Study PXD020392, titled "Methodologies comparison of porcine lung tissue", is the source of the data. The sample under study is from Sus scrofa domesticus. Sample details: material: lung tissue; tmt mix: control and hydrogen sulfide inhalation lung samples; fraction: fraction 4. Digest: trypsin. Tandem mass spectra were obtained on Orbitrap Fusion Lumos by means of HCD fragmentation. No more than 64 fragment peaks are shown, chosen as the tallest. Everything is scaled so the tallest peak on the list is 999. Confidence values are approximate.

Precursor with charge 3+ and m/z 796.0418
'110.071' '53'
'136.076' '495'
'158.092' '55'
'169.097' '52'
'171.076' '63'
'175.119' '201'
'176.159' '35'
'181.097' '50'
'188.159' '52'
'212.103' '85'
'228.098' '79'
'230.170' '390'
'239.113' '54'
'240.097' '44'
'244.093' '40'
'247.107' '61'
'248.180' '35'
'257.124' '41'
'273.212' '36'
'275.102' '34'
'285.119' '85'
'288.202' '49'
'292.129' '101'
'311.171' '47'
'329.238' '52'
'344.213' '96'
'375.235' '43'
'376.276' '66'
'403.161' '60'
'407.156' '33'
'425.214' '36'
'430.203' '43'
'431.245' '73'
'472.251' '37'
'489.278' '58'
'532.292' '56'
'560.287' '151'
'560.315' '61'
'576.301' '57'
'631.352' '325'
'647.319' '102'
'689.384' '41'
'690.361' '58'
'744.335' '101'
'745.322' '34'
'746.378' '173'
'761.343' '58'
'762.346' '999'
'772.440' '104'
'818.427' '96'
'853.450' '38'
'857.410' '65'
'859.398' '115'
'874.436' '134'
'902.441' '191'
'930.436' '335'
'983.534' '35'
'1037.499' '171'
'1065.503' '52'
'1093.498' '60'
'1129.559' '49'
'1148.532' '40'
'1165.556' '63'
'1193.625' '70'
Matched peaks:
- y1 +R, 175.119
- y2 +L, 288.202
- y3 +S, 375.235
- y4 +N, 489.278
- y5 +A, 560.315
- y6 +A, 631.352
- y7 +D, 746.378
- y8 +Q, 874.436
- y9 +Y, 1037.499
- y10 +Q, 1165.556
- b1 +(+229.16)-N, 344.213
- b2 +S, 431.245
- b3 +E, 560.287
- b4 +S, 647.319
- b5 +D, 762.346
- b6 +P, 859.398
- b7 +A, 930.436
- b8 +Y, 1093.498
- y1-17, 158.092
- y4-17, 472.251
- y8-17, 857.410
- y10-17, 1148.532
- b5-18, 744.335
- b5-17, 745.322
- a3, 532.292
- a7, 902.441
- a8, 1065.503
- PA internal, 169.097
- QD internal, 244.093
- QQ internal, 257.124
- YQ internal, 292.129
- YQD internal, 407.156
- Y immonium, 136.076
- cleaved tag, 230.170
Peptide call: (+229.16)-NSESDPAYQQYQDAANSLR
Match confidence: 0.99
Precursor mass error: -0.0 ppm
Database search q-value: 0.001
Neutral mass: 2385.104 Da
Cleavage: one end was not made by the enzyme
Order not fixed by the main ion series: none